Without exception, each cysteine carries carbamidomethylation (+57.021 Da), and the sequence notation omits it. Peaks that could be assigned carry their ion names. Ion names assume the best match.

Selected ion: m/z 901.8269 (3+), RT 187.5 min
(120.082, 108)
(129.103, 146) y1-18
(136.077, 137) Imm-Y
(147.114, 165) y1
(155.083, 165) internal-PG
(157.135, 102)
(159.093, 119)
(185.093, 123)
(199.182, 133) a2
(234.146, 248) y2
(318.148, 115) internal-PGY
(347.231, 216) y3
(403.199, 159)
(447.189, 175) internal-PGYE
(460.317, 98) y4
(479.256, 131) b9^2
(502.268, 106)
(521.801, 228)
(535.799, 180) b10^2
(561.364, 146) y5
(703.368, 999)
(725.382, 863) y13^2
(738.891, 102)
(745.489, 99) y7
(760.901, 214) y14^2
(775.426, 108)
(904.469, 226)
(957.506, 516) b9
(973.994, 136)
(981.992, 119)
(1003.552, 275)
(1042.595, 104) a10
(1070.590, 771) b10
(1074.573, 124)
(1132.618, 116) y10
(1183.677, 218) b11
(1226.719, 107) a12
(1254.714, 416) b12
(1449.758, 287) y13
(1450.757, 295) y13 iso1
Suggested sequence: IISREVSDGIIAPGYEEEALTILSK - high, 99%
Modified residues: none
Theoretical neutral mass: 2702.4378 Da
Matched intensity: 67%
Organism: Homo sapiens
Observed mass: 2702.459 Da
Stretches of unproven order: I1-G9, P13-Y15, A19-L20

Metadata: The sample was prepared from Homo sapiens. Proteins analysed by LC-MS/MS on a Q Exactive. Recorded for this sample: method: Q Exactive, LC-MS/MS. The sample was digested using trypsin. Precursors were fragmented using HCD.